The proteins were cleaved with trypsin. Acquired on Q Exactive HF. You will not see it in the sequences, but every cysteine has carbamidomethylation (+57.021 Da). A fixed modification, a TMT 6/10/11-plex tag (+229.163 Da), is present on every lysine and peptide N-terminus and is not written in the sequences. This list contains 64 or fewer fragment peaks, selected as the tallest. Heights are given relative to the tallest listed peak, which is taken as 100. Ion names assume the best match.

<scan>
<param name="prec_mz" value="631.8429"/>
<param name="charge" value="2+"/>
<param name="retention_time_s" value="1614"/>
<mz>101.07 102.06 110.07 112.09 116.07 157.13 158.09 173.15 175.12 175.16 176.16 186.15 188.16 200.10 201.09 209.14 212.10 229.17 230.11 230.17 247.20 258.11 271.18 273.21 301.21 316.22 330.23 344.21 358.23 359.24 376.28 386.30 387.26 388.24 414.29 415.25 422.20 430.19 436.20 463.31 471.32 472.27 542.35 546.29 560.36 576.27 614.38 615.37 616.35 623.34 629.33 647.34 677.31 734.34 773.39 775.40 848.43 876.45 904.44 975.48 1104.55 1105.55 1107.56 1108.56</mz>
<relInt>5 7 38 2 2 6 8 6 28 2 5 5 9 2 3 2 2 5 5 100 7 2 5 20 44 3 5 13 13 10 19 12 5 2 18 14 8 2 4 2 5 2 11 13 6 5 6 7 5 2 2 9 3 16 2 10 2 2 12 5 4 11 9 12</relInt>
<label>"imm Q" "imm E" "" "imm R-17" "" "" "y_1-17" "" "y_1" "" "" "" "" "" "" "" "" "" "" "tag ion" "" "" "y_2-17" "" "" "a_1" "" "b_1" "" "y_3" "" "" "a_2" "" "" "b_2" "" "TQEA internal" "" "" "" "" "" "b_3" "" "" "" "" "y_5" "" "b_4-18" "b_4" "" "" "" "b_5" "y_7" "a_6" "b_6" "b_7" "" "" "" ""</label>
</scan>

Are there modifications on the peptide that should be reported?
Negative.

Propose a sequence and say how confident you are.
NAMTQEAIR
Reliability: 0.99

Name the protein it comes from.
Transcription elongation factor A protein 3 (Tcea3, P23881), residues 284 to 292.

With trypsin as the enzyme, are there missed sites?
None were missed.

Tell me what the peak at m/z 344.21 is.
You are looking at b_1 at m/z 344.21, which corresponds to the first residue (N), charge 1+.